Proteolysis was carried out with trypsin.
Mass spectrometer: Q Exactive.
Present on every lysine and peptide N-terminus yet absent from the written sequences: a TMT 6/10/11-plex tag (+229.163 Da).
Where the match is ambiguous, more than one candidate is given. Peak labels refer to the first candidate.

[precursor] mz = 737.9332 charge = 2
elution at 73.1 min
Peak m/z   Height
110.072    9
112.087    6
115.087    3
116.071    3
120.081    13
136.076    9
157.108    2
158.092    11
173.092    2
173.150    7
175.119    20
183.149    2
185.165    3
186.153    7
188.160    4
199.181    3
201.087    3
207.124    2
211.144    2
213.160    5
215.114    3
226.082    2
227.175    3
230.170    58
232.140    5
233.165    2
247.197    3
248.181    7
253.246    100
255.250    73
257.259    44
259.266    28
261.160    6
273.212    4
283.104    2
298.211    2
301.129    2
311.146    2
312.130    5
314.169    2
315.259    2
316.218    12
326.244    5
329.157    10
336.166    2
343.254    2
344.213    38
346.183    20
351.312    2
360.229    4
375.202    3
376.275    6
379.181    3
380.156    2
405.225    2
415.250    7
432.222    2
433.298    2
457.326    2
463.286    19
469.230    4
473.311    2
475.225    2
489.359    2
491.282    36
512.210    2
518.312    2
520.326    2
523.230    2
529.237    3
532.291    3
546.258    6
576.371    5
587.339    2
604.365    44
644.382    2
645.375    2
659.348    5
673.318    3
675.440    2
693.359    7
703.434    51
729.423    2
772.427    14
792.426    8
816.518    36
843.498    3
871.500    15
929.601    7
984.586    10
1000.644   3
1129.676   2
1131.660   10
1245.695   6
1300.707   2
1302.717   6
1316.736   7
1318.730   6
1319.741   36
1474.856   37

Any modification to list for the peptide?
No, nothing to report.

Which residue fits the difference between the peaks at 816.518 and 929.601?
Taking the difference yields 113.083, in agreement with leucine or isoleucine (L/I), residue mass 113.084.

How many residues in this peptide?
Peptide length = 11 residues.

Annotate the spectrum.
175.119 y1 +R | 232.140 y2 +G | 346.183 y3 +N | 475.225 y4 +E | 546.258 y5 +A | 659.348 y6 +L | 772.427 y7 +L | 871.500 y8 +V | 984.586 y9 +L | 1131.660 y10 +F | 344.213 b1 +N | 491.282 b2 +F | 604.365 b3 +L | 703.434 b4 +V | 816.518 b5 +L | 929.601 b6 +L | 1000.644 b7 +A | 1129.676 b8 +E | 157.108 y1-18 | 158.092 y1-17 | 215.114 y2-17 | 329.157 y3-17 | 529.237 y5-17 | 587.339 b3-17 | 316.218 a1 | 463.286 a2 | 576.371 a3 | 675.440 a4 | 729.423 p-17^2 | 1474.856 p | 298.211 int LLA | 314.169 int LAE | 326.244 int LVL | 360.229 int FLV | 473.311 int FLVL | 112.087 immonium R-17 | 120.081 immonium F | 230.170 tag ion

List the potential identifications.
{"NFLVLLAENGR": 0.99}

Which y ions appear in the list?
y1, y2, y3, y4, y5, y6, y7, y8, y9 and y10.

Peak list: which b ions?
b1, b2, b3, b4, b5, b6, b7 and b8.

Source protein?
ATP synthase subunit O, mitochondrial (KIW84_055786, A0A9D5AKD5, Pisum sativum), residues 134 to 144.

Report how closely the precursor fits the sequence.
Calculated m/z: 737.9326; error: +0.8 ppm.